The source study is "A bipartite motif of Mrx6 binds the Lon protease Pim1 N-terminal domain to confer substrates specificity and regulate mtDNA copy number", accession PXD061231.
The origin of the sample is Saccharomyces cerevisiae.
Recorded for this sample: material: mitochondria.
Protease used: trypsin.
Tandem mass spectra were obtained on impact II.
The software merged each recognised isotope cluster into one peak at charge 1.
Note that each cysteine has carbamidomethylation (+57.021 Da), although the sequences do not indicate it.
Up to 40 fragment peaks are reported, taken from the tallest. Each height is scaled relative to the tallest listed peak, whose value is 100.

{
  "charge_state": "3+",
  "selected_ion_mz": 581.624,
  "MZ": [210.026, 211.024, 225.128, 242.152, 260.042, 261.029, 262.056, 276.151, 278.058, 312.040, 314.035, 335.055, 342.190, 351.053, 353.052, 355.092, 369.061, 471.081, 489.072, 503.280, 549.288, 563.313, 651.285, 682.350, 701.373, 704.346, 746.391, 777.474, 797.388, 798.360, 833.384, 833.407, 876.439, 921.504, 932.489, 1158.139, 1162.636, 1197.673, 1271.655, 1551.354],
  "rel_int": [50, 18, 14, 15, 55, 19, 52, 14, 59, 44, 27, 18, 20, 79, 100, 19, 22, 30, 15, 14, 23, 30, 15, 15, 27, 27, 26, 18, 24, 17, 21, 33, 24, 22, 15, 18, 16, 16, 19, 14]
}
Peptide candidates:
1) RGQFTNELDFQLM(+15.99)K	good
Share of listed intensity explained: 10%
Bond coverage: 5 of 13
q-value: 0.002
Source protein: Protein PET54 (PET54, P10834)
Observed mass: 1741.850 Da
Annotation: 704.35 is b6 | 797.39 is y6 | 833.38 is b7 | 342.19 is b3 | 682.35 is y5